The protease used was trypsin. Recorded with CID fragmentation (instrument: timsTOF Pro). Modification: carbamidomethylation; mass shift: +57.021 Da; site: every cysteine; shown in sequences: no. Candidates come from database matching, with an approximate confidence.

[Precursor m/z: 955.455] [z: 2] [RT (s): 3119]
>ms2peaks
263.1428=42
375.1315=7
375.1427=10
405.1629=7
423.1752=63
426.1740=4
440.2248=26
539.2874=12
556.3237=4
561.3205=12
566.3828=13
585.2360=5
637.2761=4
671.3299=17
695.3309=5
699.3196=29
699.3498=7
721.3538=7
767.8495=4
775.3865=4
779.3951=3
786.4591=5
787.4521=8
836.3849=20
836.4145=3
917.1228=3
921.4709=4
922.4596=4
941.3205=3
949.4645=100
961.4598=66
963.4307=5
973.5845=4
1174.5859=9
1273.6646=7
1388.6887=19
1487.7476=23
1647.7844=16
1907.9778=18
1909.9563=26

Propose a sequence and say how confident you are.
HLPNVCDIPQVDVCPF (very high)

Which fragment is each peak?
y2 263.14; y3 423.18; y5 637.28; y8 961.46; b5 561.32; b6 721.35; b7 836.38; b8 949.46; b10 1174.59; b11 1273.66; b12 1388.69; b13 1487.75; b14 1647.78; y3-H2O 405.16; a8 921.47; internal PQVDV 539.29; internal PNVCDI 699.32

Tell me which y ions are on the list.
y2, y3, y5 and y8.

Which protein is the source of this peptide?
2S seed storage protein 1 (AT2S1, P15457), residues 140 to 155 (shared; other genes: 1).

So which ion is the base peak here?
m/z 949.4645: b8, the first 8 residues (HLPNVCDI), charge 1+.

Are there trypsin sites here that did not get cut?
None.